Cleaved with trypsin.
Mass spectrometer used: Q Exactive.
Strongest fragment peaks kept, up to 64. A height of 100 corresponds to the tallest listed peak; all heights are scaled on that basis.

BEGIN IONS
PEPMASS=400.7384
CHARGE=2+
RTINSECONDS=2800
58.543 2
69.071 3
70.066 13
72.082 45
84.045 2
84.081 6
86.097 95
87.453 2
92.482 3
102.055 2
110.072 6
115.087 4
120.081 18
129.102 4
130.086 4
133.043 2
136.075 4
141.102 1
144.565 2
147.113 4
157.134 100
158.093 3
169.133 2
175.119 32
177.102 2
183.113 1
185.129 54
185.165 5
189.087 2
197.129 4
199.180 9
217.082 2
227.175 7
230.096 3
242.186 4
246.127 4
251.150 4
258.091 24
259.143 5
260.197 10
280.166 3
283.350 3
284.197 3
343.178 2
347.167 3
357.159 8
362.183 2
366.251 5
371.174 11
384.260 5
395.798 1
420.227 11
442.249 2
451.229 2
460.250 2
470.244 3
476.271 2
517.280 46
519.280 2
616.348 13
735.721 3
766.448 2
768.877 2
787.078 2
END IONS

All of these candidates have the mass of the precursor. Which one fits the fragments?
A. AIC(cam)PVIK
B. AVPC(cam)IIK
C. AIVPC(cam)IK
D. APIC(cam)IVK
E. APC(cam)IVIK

AIVPC(cam)IK, listed as C. Matched ions (b and y): 4 for A, 2 for B, 8 for C, 1 for D and 2 for E.

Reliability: very strong
Assigned peaks: 157.13 (a2); 86.10 (immonium L/I); 185.13 (b2); 517.28 (y4); 72.08 (immonium V); 258.09 (internal PC(cam)); 70.07 (immonium P); 616.35 (y5); 371.17 (internal PC(cam)I); 420.23 (y3); 260.20 (y2); 357.16 (internal VPC(cam)); 84.08 (immonium K-NH3); 259.14 (y4 2+); 147.11 (y1); 129.10 (y1-H2O); 130.09 (y1-NH3); 197.13 (internal VP); 242.19 (y2-H2O); 470.24 (internal IVPC(cam)); 284.20 (b3); 230.10 (internal PC(cam)-CO); 133.04 (immonium C(cam)); 169.13 (internal VP-CO)